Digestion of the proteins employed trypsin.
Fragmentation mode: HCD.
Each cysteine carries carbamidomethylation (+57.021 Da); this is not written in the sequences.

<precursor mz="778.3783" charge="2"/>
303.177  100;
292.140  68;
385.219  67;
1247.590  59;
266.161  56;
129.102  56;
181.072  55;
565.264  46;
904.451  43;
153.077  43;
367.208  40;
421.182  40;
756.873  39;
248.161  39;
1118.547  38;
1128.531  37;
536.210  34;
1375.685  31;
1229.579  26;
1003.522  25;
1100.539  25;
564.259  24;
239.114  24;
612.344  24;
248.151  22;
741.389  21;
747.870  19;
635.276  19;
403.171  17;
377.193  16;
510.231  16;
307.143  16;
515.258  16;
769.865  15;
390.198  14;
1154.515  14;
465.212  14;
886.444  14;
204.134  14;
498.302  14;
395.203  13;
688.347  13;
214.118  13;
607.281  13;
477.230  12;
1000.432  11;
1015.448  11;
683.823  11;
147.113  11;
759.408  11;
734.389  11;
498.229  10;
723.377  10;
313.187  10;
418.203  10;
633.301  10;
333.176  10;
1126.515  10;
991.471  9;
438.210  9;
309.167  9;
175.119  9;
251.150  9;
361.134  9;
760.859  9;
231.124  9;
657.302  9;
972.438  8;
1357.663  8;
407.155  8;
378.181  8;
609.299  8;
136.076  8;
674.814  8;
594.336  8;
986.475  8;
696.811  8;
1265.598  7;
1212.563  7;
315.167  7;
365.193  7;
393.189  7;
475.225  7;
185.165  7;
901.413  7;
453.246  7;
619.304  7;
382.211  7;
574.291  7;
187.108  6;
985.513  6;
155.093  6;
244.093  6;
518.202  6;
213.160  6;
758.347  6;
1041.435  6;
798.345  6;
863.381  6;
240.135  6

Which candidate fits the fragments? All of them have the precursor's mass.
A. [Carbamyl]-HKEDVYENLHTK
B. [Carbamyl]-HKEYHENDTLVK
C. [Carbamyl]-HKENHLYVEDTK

A, which is [Carbamyl]-HKEDVYENLHTK. Matching b and y ions: 15 for A, 8 for B and 9 for C.

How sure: 0.99
Explained peaks:
* 292.140 = b2-NH3
* 385.219 = y3
* 1247.590 = y10
* 129.102 = y1-H2O
* 181.072 = b1
* 904.451 = y7
* 153.077 = a1
* 367.208 = y3-H2O
* 421.182 = b3-NH3
* 248.161 = y2
* 1118.547 = y9
* 536.210 = b4-NH3
* 1375.685 = y11
* 1229.579 = y10-H2O
* 1003.522 = y8
* 1100.539 = y9-H2O
* 239.114 = HT internal
* 612.344 = y5
* 741.389 = y6
* 635.276 = b5-NH3
* 769.865 = precursor-NH3++
* 1154.515 = b9-NH3
* 886.444 = y7-H2O
* 498.302 = y4
* 688.347 = y11++
* 147.113 = y1
* 723.377 = y6-H2O
* 438.210 = b3
* 309.167 = b2
* 251.150 = LH internal
* 1357.663 = y11-H2O
* 407.155 = YEN internal
* 136.076 = imm Y
* 594.336 = y5-H2O
* 696.811 = b11-NH3++
* 365.193 = NLH internal
* 985.513 = y8-H2O
* 244.093 = EN internal
* 1041.435 = b8-NH3
* 798.345 = b6-NH3